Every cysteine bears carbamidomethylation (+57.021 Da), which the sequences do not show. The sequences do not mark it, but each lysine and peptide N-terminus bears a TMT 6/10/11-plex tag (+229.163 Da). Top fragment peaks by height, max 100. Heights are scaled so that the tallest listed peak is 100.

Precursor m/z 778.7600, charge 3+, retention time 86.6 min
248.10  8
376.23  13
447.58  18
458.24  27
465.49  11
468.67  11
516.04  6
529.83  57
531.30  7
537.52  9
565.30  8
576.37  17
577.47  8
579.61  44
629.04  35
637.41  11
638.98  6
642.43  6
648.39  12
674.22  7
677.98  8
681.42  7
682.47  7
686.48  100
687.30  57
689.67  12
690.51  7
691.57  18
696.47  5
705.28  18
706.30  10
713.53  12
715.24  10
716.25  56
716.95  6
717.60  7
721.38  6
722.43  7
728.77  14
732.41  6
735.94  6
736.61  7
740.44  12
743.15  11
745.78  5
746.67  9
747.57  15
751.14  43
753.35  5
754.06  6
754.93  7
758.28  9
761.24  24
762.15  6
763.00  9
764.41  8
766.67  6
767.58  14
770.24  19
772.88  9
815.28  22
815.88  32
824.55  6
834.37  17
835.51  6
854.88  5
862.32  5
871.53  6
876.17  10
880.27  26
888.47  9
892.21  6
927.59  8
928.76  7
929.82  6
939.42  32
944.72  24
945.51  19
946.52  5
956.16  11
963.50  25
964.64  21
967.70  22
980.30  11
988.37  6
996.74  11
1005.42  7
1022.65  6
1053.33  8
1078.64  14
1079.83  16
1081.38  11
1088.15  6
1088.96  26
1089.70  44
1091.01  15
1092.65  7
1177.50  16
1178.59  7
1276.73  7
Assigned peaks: 376.23: y1 | 458.24: b2 | 465.49: b4++ | 529.83: b5++ | 576.37: y3 | 577.47: y3 isotope | 579.61: b6++ | 629.04: b7++ | 638.98: y9++ | 686.48: b8++ | 705.28: y4 | 706.30: y4 isotope | 751.14: b9++ | 772.88: prec-H2O+++ | 815.88: b10++ | 834.37: y5 | 835.51: y5 isotope | 880.27: b11++ | 939.42: y12++ | 944.72: b12++ | 963.50: y6 | 980.30: b13++ | 996.74: y13++ | 1078.64: y7 | 1177.50: y8 | 1178.59: y8 isotope | 1276.73: y9
Best match: IDKNEVVDEEEEAK
Probability: 0.99
Modified residues: only the fixed ones
Precursor mass error: +0.5 ppm
Matched intensity: 42%
Organism: Paratrimastix pyriformis
Precursor neutral mass: 2333.258 Da
Order not shown by the fragments: K3-N4

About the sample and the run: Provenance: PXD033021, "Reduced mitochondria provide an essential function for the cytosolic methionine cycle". Sample origin: Paratrimastix pyriformis. Sample details: material: cells; tmt channels: differential centrifugation subcellular fractions (LOPIT). Cleavage enzyme: trypsin. Fragmentation: CID; instrument: Orbitrap Fusion. Fragment masses are of low resolution, good to about 0.5 m/z.